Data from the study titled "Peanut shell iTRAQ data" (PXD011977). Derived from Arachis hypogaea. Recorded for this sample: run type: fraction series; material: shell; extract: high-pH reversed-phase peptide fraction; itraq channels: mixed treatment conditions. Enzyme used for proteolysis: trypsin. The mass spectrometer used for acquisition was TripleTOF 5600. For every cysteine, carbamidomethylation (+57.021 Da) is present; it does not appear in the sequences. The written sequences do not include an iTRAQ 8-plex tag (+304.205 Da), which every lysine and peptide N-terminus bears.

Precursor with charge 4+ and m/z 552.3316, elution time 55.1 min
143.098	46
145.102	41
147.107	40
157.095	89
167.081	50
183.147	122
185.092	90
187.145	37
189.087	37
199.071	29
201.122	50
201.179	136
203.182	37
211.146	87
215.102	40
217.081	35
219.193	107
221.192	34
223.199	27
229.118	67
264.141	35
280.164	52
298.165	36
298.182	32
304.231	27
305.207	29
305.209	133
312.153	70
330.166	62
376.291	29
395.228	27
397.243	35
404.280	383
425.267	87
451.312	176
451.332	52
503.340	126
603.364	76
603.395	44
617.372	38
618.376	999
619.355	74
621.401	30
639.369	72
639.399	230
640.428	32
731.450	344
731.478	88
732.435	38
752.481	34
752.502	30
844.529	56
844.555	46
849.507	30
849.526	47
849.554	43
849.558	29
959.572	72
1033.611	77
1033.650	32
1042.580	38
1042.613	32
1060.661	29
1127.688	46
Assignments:
mz,ion
451.312,y1 +K
639.399,y3 +ST
752.481,y4 +L
849.526,y5 +P
425.267,y5^2
1033.611,y7 +PS
404.280,b1 +V
503.340,b2 +V
618.376,b3 +D
731.450,b4 +L
844.555,b5 +L
959.572,b6 +D
1042.613,b7-H2O
376.291,a1
157.095,internal PS-CO
167.081,internal PS-H2O
185.092,internal PS
189.087,internal ST
199.071,internal DT-H2O
201.122,internal LS
215.102,internal VD
217.081,internal DT
229.118,internal DL
312.153,internal LDT-H2O
330.166,internal LDT
395.228,internal LPSP
305.209,cleaved tag
Best hit: VVDLLDTLPSPLSTK (firm)
PTMs: only the fixed ones | Calculated mass: 2205.3082 Da | Share of listed intensity explained: 65% | Bonds covered: 11 of 14 | Protein: Glutamate decarboxylase (Ahy_B05g075661, A0A444Z1P6) | Order taken from the database: T7-L8, P9-S10, S13-T14